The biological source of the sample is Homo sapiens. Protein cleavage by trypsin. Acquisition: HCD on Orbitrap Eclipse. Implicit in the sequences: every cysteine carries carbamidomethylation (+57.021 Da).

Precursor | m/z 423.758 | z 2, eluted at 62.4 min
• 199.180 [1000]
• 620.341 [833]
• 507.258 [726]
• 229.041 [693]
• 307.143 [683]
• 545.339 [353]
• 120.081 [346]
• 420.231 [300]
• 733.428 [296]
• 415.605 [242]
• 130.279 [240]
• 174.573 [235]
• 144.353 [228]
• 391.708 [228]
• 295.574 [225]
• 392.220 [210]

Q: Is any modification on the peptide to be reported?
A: No modifications to list.

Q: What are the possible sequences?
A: LLISLCK
P(correct): 98%

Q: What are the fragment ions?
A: 307.14 = y2; 420.23 = y3; 507.26 = y4; 620.34 = y5; 733.43 = y6; 199.18 = a2

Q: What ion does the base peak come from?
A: You are looking at a2 at m/z 199.180, which corresponds to the first 2 residues (LL), charge 1+, minus CO.

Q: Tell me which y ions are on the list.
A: y2, y3, y4, y5 and y6.